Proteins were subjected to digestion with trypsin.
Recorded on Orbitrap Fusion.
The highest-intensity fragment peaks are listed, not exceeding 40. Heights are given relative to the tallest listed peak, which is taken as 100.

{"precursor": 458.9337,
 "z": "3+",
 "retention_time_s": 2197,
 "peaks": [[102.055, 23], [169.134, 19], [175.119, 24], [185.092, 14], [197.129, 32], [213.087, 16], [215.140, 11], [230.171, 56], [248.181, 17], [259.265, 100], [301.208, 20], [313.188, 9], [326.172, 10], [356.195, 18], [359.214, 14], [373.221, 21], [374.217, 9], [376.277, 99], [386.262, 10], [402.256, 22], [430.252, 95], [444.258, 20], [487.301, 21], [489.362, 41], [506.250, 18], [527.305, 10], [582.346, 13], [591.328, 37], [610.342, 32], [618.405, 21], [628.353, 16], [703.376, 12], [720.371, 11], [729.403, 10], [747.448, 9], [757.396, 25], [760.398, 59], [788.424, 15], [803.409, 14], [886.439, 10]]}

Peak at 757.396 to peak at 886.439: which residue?
A residue mass of 129.043, that of glutamate (E), matches the observed gap of 129.043.

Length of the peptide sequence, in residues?
Residues: 8.

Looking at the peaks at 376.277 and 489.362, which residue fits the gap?
The spacing of 113.085 matches leucine or isoleucine (L/I), whose residue mass is 113.084.

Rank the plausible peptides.
[+229.1629]-AEPTEELK[+229.1629]
P(correct): 0.99

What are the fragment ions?
102.055 imm. E; 230.171 intact tag; 301.208 b(1); 376.277 y(1); 402.256 a(2); 430.252 b(2); 489.362 y(2); 527.305 b(3); 610.342 b(4)-H2O; 618.405 y(3); 628.353 b(4); 729.403 a(5); 747.448 y(4); 757.396 b(5); 886.439 b(6)

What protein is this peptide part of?
Putative phosphoesterase YjcG (yjcG, O31629), residues 86 to 93.